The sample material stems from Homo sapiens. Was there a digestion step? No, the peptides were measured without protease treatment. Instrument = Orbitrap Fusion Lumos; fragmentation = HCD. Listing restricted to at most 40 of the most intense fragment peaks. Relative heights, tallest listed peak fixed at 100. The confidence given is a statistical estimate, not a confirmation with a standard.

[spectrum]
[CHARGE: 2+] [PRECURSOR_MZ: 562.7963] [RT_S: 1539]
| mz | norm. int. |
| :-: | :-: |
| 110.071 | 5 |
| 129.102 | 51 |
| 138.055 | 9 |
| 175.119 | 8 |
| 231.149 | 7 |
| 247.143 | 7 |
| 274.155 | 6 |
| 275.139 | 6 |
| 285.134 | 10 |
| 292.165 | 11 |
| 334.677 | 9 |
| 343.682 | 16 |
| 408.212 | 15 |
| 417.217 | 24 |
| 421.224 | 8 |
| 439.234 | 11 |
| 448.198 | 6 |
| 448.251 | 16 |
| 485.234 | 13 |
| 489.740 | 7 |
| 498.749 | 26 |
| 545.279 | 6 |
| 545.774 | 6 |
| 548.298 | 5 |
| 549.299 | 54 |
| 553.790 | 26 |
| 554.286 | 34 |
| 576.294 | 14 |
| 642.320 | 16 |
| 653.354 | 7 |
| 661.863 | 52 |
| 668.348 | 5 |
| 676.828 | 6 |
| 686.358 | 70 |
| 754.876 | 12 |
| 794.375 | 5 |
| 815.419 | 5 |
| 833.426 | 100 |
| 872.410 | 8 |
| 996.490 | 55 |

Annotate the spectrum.
175.119 y1 +R
448.251 y4 +SVS
549.299 y5 +T
686.358 y6 +H
343.682 y6++
833.426 y7 +F
417.217 y7++
996.490 y8 +Y
498.749 y8++
292.165 b2 +KY
439.234 b3 +F
576.294 b4 +H
668.348 y6-H2O
334.677 y6-H2O++
815.419 y7-H2O
408.212 y7-H2O++
489.740 y8-H2O++
274.155 b2-H2O
275.139 b2-NH3
421.224 b3-H2O
548.298 a4
553.790 prec-H2O++
554.286 prec-NH3++
285.134 int FH
448.198 int YFH
110.071 immonium H

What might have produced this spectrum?
KYFHTSVSR 99%